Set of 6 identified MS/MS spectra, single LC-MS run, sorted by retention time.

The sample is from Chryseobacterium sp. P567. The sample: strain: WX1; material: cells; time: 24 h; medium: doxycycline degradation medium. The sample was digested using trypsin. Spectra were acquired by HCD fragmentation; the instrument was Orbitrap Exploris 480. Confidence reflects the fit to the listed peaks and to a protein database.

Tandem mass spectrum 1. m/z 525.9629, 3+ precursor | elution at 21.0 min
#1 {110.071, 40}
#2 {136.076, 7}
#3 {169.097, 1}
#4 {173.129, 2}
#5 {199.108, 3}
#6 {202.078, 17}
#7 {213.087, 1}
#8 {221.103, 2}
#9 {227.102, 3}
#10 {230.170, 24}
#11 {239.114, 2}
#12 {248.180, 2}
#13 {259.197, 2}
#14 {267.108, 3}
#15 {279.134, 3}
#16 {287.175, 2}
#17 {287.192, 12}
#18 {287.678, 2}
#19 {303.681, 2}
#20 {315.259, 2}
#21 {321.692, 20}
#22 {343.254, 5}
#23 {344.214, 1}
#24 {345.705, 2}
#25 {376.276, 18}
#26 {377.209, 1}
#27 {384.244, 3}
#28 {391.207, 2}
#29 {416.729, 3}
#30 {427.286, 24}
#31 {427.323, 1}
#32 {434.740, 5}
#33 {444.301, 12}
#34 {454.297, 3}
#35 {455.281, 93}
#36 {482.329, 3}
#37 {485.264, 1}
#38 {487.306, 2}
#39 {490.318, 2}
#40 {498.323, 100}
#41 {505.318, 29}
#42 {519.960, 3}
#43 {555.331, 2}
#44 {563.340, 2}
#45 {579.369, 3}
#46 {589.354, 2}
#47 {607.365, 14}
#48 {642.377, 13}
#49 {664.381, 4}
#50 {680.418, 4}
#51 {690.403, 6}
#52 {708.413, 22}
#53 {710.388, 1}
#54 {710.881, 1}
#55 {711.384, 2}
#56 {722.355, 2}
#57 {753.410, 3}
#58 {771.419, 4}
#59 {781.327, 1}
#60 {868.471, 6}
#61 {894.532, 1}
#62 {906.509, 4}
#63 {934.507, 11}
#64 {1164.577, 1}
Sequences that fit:
* (+229.16)-LTYTPEHEK(+229.16) 99%
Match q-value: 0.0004; Residues whose order the peaks leave open: none
Interpreted peaks:
#1 {110.071, 40} "Imm-H"
#2 {136.076, 7} "Imm-Y"
#3 {169.097, 1} "n/a"
#4 {173.129, 2} "n/a"
#5 {199.108, 3} "n/a"
#6 {202.078, 17} "n/a"
#7 {213.087, 1} "n/a"
#8 {221.103, 2} "n/a"
#9 {227.102, 3} "n/a"
#10 {230.170, 24} "tag ion"
#11 {239.114, 2} "n/a"
#12 {248.180, 2} "n/a"
#13 {259.197, 2} "n/a"
#14 {267.108, 3} "n/a"
#15 {279.134, 3} "n/a"
#16 {287.175, 2} "n/a"
#17 {287.192, 12} "n/a"
#18 {287.678, 2} "n/a"
#19 {303.681, 2} "n/a"
#20 {315.259, 2} "a1"
#21 {321.692, 20} "y3++"
#22 {343.254, 5} "b1"
#23 {344.214, 1} "n/a"
#24 {345.705, 2} "n/a"
#25 {376.276, 18} "y1"
#26 {377.209, 1} "y4-H2O++"
#27 {384.244, 3} "n/a"
#28 {391.207, 2} "n/a"
#29 {416.729, 3} "n/a"
#30 {427.286, 24} "n/a"
#31 {427.323, 1} "n/a"
#32 {434.740, 5} "y5++"
#33 {444.301, 12} "b2"
#34 {454.297, 3} "n/a"
#35 {455.281, 93} "n/a"
#36 {482.329, 3} "n/a"
#37 {485.264, 1} "y6++"
#38 {487.306, 2} "y2-H2O"
#39 {490.318, 2} "n/a"
#40 {498.323, 100} "n/a"
#41 {505.318, 29} "y2"
#42 {519.960, 3} "precursor-H2O+++"
#43 {555.331, 2} "n/a"
#44 {563.340, 2} "n/a"
#45 {579.369, 3} "a3"
#46 {589.354, 2} "b3-H2O"
#47 {607.365, 14} "b3"
#48 {642.377, 13} "y3"
#49 {664.381, 4} "n/a"
#50 {680.418, 4} "a4"
#51 {690.403, 6} "b4-H2O"
#52 {708.413, 22} "b4"
#53 {710.388, 1} "n/a"
#54 {710.881, 1} "n/a"
#55 {711.384, 2} "n/a"
#56 {722.355, 2} "n/a"
#57 {753.410, 3} "y4-H2O"
#58 {771.419, 4} "y4"
#59 {781.327, 1} "n/a"
#60 {868.471, 6} "y5"
#61 {894.532, 1} "n/a"
#62 {906.509, 4} "a6"
#63 {934.507, 11} "b6"
#64 {1164.577, 1} "n/a"

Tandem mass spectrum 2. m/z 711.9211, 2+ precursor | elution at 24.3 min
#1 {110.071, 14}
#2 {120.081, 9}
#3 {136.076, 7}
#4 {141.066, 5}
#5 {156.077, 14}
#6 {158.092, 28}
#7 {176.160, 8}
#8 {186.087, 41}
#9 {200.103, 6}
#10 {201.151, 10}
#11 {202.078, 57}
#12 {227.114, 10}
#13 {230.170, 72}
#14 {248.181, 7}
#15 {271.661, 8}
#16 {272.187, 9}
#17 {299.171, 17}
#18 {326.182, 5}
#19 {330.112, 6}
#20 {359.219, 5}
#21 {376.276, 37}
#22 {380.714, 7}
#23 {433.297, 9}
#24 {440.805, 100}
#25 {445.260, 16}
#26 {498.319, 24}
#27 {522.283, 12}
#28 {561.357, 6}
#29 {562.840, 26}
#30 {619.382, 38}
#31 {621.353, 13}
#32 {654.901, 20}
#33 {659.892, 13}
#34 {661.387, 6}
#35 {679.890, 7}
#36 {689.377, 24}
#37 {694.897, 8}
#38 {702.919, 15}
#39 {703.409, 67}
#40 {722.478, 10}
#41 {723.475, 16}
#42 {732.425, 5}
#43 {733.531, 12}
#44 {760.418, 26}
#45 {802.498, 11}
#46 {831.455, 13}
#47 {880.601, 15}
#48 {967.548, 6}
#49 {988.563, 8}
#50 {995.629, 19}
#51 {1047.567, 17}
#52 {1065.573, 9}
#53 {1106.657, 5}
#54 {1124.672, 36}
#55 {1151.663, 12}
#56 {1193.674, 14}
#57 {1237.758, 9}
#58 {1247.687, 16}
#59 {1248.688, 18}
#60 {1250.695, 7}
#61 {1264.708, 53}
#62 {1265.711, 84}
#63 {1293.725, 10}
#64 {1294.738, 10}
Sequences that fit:
* NAIEDFK(+229.16)K(+229.16) 99%
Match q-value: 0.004; Residues whose order the peaks leave open: none
Interpreted peaks:
#1 {110.071, 14} "n/a"
#2 {120.081, 9} "Imm-F"
#3 {136.076, 7} "n/a"
#4 {141.066, 5} "n/a"
#5 {156.077, 14} "n/a"
#6 {158.092, 28} "a2"
#7 {176.160, 8} "n/a"
#8 {186.087, 41} "b2"
#9 {200.103, 6} "n/a"
#10 {201.151, 10} "n/a"
#11 {202.078, 57} "n/a"
#12 {227.114, 10} "n/a"
#13 {230.170, 72} "tag ion"
#14 {248.181, 7} "n/a"
#15 {271.661, 8} "n/a"
#16 {272.187, 9} "n/a"
#17 {299.171, 17} "b3"
#18 {326.182, 5} "n/a"
#19 {330.112, 6} "n/a"
#20 {359.219, 5} "n/a"
#21 {376.276, 37} "y1"
#22 {380.714, 7} "n/a"
#23 {433.297, 9} "n/a"
#24 {440.805, 100} "n/a"
#25 {445.260, 16} "n/a"
#26 {498.319, 24} "y4++"
#27 {522.283, 12} "n/a"
#28 {561.357, 6} "n/a"
#29 {562.840, 26} "y5++"
#30 {619.382, 38} "y6++"
#31 {621.353, 13} "n/a"
#32 {654.901, 20} "y7++"
#33 {659.892, 13} "n/a"
#34 {661.387, 6} "n/a"
#35 {679.890, 7} "n/a"
#36 {689.377, 24} "n/a"
#37 {694.897, 8} "n/a"
#38 {702.919, 15} "precursor-H2O++"
#39 {703.409, 67} "precursor-NH3++"
#40 {722.478, 10} "n/a"
#41 {723.475, 16} "n/a"
#42 {732.425, 5} "n/a"
#43 {733.531, 12} "y2"
#44 {760.418, 26} "n/a"
#45 {802.498, 11} "n/a"
#46 {831.455, 13} "n/a"
#47 {880.601, 15} "y3"
#48 {967.548, 6} "n/a"
#49 {988.563, 8} "n/a"
#50 {995.629, 19} "y4"
#51 {1047.567, 17} "b7"
#52 {1065.573, 9} "n/a"
#53 {1106.657, 5} "y5-H2O"
#54 {1124.672, 36} "y5"
#55 {1151.663, 12} "n/a"
#56 {1193.674, 14} "n/a"
#57 {1237.758, 9} "y6"
#58 {1247.687, 16} "n/a"
#59 {1248.688, 18} "n/a"
#60 {1250.695, 7} "n/a"
#61 {1264.708, 53} "n/a"
#62 {1265.711, 84} "n/a"
#63 {1293.725, 10} "n/a"
#64 {1294.738, 10} "n/a"

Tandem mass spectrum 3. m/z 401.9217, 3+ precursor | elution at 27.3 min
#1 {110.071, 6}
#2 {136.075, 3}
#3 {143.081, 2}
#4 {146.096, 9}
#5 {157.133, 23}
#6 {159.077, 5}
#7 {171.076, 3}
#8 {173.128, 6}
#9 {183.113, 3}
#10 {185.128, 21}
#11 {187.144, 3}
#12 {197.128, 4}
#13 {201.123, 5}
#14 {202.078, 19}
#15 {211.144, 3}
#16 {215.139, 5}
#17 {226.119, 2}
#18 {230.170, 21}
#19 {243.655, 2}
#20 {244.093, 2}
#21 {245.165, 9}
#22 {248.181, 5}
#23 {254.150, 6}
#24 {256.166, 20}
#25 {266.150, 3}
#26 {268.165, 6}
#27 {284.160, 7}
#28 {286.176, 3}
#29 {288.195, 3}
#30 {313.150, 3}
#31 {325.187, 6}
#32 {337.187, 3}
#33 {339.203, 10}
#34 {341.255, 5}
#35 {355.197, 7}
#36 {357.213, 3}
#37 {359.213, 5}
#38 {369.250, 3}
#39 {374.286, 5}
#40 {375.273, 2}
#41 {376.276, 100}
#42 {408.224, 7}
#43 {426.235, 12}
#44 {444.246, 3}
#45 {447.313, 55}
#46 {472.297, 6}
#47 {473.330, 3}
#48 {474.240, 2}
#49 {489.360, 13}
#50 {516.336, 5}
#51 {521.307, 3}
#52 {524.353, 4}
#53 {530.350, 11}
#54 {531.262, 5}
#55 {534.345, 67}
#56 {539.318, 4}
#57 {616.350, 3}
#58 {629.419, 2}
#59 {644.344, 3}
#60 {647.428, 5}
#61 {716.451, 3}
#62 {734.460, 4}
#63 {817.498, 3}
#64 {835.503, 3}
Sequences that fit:
* IAAITSLSAK(+229.16) 99%
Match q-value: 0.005; Residues whose order the peaks leave open: I1-A2
Interpreted peaks:
#1 {110.071, 6} "n/a"
#2 {136.075, 3} "n/a"
#3 {143.081, 2} "internal-AA"
#4 {146.096, 9} "n/a"
#5 {157.133, 23} "a2"
#6 {159.077, 5} "internal-SA"
#7 {171.076, 3} "n/a"
#8 {173.128, 6} "internal-SL-CO"
#9 {183.113, 3} "internal-SL-H2O"
#10 {185.128, 21} "b2"
#11 {187.144, 3} "internal-IT-CO"
#12 {197.128, 4} "internal-IT-H2O"
#13 {201.123, 5} "internal-SL"
#14 {202.078, 19} "n/a"
#15 {211.144, 3} "n/a"
#16 {215.139, 5} "internal-IT"
#17 {226.119, 2} "n/a"
#18 {230.170, 21} "tag ion"
#19 {243.655, 2} "n/a"
#20 {244.093, 2} "n/a"
#21 {245.165, 9} "n/a"
#22 {248.181, 5} "n/a"
#23 {254.150, 6} "n/a"
#24 {256.166, 20} "b3"
#25 {266.150, 3} "n/a"
#26 {268.165, 6} "internal-AIT-H2O"
#27 {284.160, 7} "n/a"
#28 {286.176, 3} "internal-AIT"
#29 {288.195, 3} "n/a"
#30 {313.150, 3} "n/a"
#31 {325.187, 6} "n/a"
#32 {337.187, 3} "n/a"
#33 {339.203, 10} "n/a"
#34 {341.255, 5} "a4"
#35 {355.197, 7} "n/a"
#36 {357.213, 3} "internal-AAIT"
#37 {359.213, 5} "n/a"
#38 {369.250, 3} "b4"
#39 {374.286, 5} "n/a"
#40 {375.273, 2} "n/a"
#41 {376.276, 100} "y1"
#42 {408.224, 7} "n/a"
#43 {426.235, 12} "n/a"
#44 {444.246, 3} "n/a"
#45 {447.313, 55} "y2"
#46 {472.297, 6} "n/a"
#47 {473.330, 3} "n/a"
#48 {474.240, 2} "n/a"
#49 {489.360, 13} "n/a"
#50 {516.336, 5} "y3-H2O"
#51 {521.307, 3} "n/a"
#52 {524.353, 4} "n/a"
#53 {530.350, 11} "n/a"
#54 {531.262, 5} "n/a"
#55 {534.345, 67} "y3"
#56 {539.318, 4} "b6-H2O"
#57 {616.350, 3} "n/a"
#58 {629.419, 2} "y4-H2O"
#59 {644.344, 3} "n/a"
#60 {647.428, 5} "y4"
#61 {716.451, 3} "y5-H2O"
#62 {734.460, 4} "y5"
#63 {817.498, 3} "y6-H2O"
#64 {835.503, 3} "y6"

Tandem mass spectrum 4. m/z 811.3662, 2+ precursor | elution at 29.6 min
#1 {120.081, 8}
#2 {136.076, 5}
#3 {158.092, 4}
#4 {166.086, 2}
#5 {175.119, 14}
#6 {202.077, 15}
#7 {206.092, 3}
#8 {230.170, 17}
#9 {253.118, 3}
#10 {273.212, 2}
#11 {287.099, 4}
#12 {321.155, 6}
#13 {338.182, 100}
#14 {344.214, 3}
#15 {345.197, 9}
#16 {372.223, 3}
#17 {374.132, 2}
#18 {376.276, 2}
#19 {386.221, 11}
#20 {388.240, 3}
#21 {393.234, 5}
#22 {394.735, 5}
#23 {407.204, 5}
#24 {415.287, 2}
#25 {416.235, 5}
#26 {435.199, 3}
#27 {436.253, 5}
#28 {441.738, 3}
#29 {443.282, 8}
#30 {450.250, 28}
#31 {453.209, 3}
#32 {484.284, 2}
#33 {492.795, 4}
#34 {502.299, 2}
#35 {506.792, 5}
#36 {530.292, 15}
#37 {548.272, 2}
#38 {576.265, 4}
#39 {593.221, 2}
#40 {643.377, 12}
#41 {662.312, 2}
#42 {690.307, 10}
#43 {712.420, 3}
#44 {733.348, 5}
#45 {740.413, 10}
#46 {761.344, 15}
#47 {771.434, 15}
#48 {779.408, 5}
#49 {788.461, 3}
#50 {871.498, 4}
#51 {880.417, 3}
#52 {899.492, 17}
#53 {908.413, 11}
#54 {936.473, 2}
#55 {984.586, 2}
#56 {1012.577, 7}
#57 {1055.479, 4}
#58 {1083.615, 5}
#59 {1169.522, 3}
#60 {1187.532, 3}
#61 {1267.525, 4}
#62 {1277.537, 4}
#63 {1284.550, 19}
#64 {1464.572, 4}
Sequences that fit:
* (+229.16)-DAC(+57.02)NAFFNN(+0.98)YR 99%
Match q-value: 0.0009; Residues whose order the peaks leave open: none
Interpreted peaks:
#1 {120.081, 8} "Imm-F"
#2 {136.076, 5} "Imm-Y"
#3 {158.092, 4} "y1-NH3"
#4 {166.086, 2} "n/a"
#5 {175.119, 14} "y1"
#6 {202.077, 15} "n/a"
#7 {206.092, 3} "n/a"
#8 {230.170, 17} "tag ion"
#9 {253.118, 3} "n/a"
#10 {273.212, 2} "n/a"
#11 {287.099, 4} "n/a"
#12 {321.155, 6} "y2-NH3"
#13 {338.182, 100} "y2"
#14 {344.214, 3} "n/a"
#15 {345.197, 9} "b1"
#16 {372.223, 3} "n/a"
#17 {374.132, 2} "n/a"
#18 {376.276, 2} "n/a"
#19 {386.221, 11} "n/a"
#20 {388.240, 3} "a2"
#21 {393.234, 5} "n/a"
#22 {394.735, 5} "n/a"
#23 {407.204, 5} "n/a"
#24 {415.287, 2} "n/a"
#25 {416.235, 5} "b2"
#26 {435.199, 3} "y3-H2O"
#27 {436.253, 5} "n/a"
#28 {441.738, 3} "n/a"
#29 {443.282, 8} "n/a"
#30 {450.250, 28} "n/a"
#31 {453.209, 3} "y3"
#32 {484.284, 2} "n/a"
#33 {492.795, 4} "n/a"
#34 {502.299, 2} "n/a"
#35 {506.792, 5} "n/a"
#36 {530.292, 15} "n/a"
#37 {548.272, 2} "a3"
#38 {576.265, 4} "b3"
#39 {593.221, 2} "n/a"
#40 {643.377, 12} "n/a"
#41 {662.312, 2} "a4"
#42 {690.307, 10} "b4"
#43 {712.420, 3} "n/a"
#44 {733.348, 5} "a5"
#45 {740.413, 10} "n/a"
#46 {761.344, 15} "b5"
#47 {771.434, 15} "n/a"
#48 {779.408, 5} "n/a"
#49 {788.461, 3} "n/a"
#50 {871.498, 4} "n/a"
#51 {880.417, 3} "a6"
#52 {899.492, 17} "n/a"
#53 {908.413, 11} "b6"
#54 {936.473, 2} "n/a"
#55 {984.586, 2} "n/a"
#56 {1012.577, 7} "n/a"
#57 {1055.479, 4} "b7"
#58 {1083.615, 5} "n/a"
#59 {1169.522, 3} "b8"
#60 {1187.532, 3} "n/a"
#61 {1267.525, 4} "b9-NH3"
#62 {1277.537, 4} "y10"
#63 {1284.550, 19} "b9"
#64 {1464.572, 4} "n/a"

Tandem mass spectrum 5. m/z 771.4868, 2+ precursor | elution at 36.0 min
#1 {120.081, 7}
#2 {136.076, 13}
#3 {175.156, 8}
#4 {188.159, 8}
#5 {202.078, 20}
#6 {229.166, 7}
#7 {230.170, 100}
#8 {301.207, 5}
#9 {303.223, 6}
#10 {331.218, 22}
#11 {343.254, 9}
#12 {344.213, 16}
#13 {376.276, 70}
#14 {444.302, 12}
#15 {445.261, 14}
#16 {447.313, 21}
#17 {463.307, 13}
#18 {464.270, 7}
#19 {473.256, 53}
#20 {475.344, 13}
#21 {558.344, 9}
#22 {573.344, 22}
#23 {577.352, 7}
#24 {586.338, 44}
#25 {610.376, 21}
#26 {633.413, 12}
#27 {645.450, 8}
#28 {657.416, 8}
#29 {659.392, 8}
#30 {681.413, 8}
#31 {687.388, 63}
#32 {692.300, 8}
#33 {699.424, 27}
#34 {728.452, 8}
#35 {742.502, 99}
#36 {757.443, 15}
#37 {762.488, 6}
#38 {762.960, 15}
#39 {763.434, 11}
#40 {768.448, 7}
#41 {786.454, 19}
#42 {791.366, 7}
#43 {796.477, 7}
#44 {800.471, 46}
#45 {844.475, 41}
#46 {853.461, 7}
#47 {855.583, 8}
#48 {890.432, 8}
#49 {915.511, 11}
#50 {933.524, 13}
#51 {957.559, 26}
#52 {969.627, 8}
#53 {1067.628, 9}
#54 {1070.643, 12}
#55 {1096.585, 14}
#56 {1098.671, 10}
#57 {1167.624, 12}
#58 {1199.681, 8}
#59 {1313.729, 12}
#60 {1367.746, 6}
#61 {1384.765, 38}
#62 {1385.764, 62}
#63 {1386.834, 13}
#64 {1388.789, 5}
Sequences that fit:
* (+229.16)-TIENIPGLVK(+229.16) 99%
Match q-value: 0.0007; Residues whose order the peaks leave open: G7-L8
Interpreted peaks:
#1 {120.081, 7} "n/a"
#2 {136.076, 13} "n/a"
#3 {175.156, 8} "n/a"
#4 {188.159, 8} "n/a"
#5 {202.078, 20} "n/a"
#6 {229.166, 7} "n/a"
#7 {230.170, 100} "tag ion"
#8 {301.207, 5} "n/a"
#9 {303.223, 6} "a1"
#10 {331.218, 22} "b1"
#11 {343.254, 9} "n/a"
#12 {344.213, 16} "n/a"
#13 {376.276, 70} "y1"
#14 {444.302, 12} "b2"
#15 {445.261, 14} "n/a"
#16 {447.313, 21} "n/a"
#17 {463.307, 13} "n/a"
#18 {464.270, 7} "n/a"
#19 {473.256, 53} "n/a"
#20 {475.344, 13} "y2"
#21 {558.344, 9} "n/a"
#22 {573.344, 22} "b3"
#23 {577.352, 7} "n/a"
#24 {586.338, 44} "n/a"
#25 {610.376, 21} "n/a"
#26 {633.413, 12} "n/a"
#27 {645.450, 8} "y4"
#28 {657.416, 8} "n/a"
#29 {659.392, 8} "a4"
#30 {681.413, 8} "n/a"
#31 {687.388, 63} "b4"
#32 {692.300, 8} "n/a"
#33 {699.424, 27} "n/a"
#34 {728.452, 8} "n/a"
#35 {742.502, 99} "y5"
#36 {757.443, 15} "n/a"
#37 {762.488, 6} "precursor-H2O++"
#38 {762.960, 15} "n/a"
#39 {763.434, 11} "n/a"
#40 {768.448, 7} "n/a"
#41 {786.454, 19} "n/a"
#42 {791.366, 7} "n/a"
#43 {796.477, 7} "n/a"
#44 {800.471, 46} "b5"
#45 {844.475, 41} "n/a"
#46 {853.461, 7} "n/a"
#47 {855.583, 8} "y6"
#48 {890.432, 8} "n/a"
#49 {915.511, 11} "n/a"
#50 {933.524, 13} "n/a"
#51 {957.559, 26} "n/a"
#52 {969.627, 8} "y7"
#53 {1067.628, 9} "b8"
#54 {1070.643, 12} "n/a"
#55 {1096.585, 14} "n/a"
#56 {1098.671, 10} "y8"
#57 {1167.624, 12} "n/a"
#58 {1199.681, 8} "n/a"
#59 {1313.729, 12} "n/a"
#60 {1367.746, 6} "n/a"
#61 {1384.765, 38} "n/a"
#62 {1385.764, 62} "n/a"
#63 {1386.834, 13} "n/a"
#64 {1388.789, 5} "n/a"

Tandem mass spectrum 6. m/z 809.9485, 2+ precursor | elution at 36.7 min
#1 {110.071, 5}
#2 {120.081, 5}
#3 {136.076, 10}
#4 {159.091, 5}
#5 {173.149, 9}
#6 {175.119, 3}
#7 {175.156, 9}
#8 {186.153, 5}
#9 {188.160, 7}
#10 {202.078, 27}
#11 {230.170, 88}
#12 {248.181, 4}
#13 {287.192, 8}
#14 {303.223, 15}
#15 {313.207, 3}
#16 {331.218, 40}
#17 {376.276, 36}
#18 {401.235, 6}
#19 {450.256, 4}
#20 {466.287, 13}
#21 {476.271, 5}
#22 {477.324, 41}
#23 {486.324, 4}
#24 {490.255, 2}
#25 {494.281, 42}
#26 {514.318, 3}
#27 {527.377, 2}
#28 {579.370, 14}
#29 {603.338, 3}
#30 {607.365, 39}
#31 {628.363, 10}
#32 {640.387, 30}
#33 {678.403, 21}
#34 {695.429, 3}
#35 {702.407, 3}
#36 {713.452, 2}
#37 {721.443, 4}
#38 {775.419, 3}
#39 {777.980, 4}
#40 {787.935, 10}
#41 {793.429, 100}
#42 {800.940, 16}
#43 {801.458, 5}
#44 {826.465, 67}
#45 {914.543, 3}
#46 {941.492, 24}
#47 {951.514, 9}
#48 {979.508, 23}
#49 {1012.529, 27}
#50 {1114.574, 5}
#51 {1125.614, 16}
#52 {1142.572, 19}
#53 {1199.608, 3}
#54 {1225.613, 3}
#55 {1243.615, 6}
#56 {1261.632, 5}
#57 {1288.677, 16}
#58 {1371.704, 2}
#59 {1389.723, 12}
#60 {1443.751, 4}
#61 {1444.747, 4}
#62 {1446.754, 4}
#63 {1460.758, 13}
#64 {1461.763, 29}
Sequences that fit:
* (+229.16)-TYLADWYTK(+229.16) 99%
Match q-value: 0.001; Residues whose order the peaks leave open: none
Interpreted peaks:
#1 {110.071, 5} "n/a"
#2 {120.081, 5} "n/a"
#3 {136.076, 10} "Imm-Y"
#4 {159.091, 5} "Imm-W"
#5 {173.149, 9} "n/a"
#6 {175.119, 3} "n/a"
#7 {175.156, 9} "n/a"
#8 {186.153, 5} "n/a"
#9 {188.160, 7} "n/a"
#10 {202.078, 27} "n/a"
#11 {230.170, 88} "tag ion"
#12 {248.181, 4} "n/a"
#13 {287.192, 8} "n/a"
#14 {303.223, 15} "a1"
#15 {313.207, 3} "n/a"
#16 {331.218, 40} "b1"
#17 {376.276, 36} "y1"
#18 {401.235, 6} "n/a"
#19 {450.256, 4} "n/a"
#20 {466.287, 13} "a2"
#21 {476.271, 5} "b2-H2O"
#22 {477.324, 41} "y2"
#23 {486.324, 4} "n/a"
#24 {490.255, 2} "n/a"
#25 {494.281, 42} "b2"
#26 {514.318, 3} "n/a"
#27 {527.377, 2} "n/a"
#28 {579.370, 14} "a3"
#29 {603.338, 3} "n/a"
#30 {607.365, 39} "b3"
#31 {628.363, 10} "n/a"
#32 {640.387, 30} "y3"
#33 {678.403, 21} "b4"
#34 {695.429, 3} "n/a"
#35 {702.407, 3} "n/a"
#36 {713.452, 2} "n/a"
#37 {721.443, 4} "n/a"
#38 {775.419, 3} "b5-H2O"
#39 {777.980, 4} "n/a"
#40 {787.935, 10} "n/a"
#41 {793.429, 100} "b5"
#42 {800.940, 16} "precursor-H2O++"
#43 {801.458, 5} "n/a"
#44 {826.465, 67} "y4"
#45 {914.543, 3} "n/a"
#46 {941.492, 24} "y5"
#47 {951.514, 9} "a6"
#48 {979.508, 23} "b6"
#49 {1012.529, 27} "y6"
#50 {1114.574, 5} "a7"
#51 {1125.614, 16} "y7"
#52 {1142.572, 19} "b7"
#53 {1199.608, 3} "n/a"
#54 {1225.613, 3} "b8-H2O"
#55 {1243.615, 6} "b8"
#56 {1261.632, 5} "n/a"
#57 {1288.677, 16} "y8"
#58 {1371.704, 2} "n/a"
#59 {1389.723, 12} "n/a"
#60 {1443.751, 4} "n/a"
#61 {1444.747, 4} "n/a"
#62 {1446.754, 4} "n/a"
#63 {1460.758, 13} "n/a"
#64 {1461.763, 29} "n/a"